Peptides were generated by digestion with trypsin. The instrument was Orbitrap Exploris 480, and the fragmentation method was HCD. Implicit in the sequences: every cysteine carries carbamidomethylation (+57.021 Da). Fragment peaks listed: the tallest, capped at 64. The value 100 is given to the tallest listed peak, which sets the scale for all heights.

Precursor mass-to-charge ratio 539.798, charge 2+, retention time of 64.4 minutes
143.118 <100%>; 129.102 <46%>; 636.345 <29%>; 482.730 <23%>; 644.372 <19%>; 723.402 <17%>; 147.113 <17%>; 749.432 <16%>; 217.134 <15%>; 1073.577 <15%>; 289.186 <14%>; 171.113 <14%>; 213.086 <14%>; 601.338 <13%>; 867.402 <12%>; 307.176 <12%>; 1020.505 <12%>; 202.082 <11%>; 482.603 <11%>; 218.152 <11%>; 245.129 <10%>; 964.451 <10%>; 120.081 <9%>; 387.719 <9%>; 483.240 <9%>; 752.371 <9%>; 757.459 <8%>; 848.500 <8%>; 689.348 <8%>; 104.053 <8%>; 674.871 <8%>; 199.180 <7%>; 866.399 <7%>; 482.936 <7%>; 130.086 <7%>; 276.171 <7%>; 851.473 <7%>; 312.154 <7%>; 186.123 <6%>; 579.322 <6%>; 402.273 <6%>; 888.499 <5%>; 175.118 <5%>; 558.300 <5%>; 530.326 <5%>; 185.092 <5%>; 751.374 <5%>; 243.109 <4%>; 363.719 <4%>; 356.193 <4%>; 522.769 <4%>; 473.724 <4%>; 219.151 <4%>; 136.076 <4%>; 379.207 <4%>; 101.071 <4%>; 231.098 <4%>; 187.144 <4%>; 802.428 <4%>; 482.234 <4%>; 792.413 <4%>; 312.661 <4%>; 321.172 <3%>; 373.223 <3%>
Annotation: 175.118: y1 +R, 579.322: y4 +YIQ, 636.345: y5 +G, 749.432: y6 +L, 848.500: y7 +V, 231.098: b2 +ET, 213.086: b2-H2O, 312.154: b3-H2O, 101.071: imm(Q), 136.076: imm(Y)
Candidates, best first:
  ETVLGYIQR - very likely
Elemental formula: C48H79N13O15
Backbone bonds with an ion: 5 of 8
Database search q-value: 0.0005
Residues whose order the peaks leave open: E1-T2, Y6-Q8
Likely co-fragmented peptide: GIPFKGQMLNQIAAK/3 at m/z 539.30, with 147.113: y1, 171.113: b2, 218.152: y2, 289.186: y3, 402.273: y4, 530.326: y5, 644.372: y6, 757.459: y7, 888.499: y8, 1073.577: y10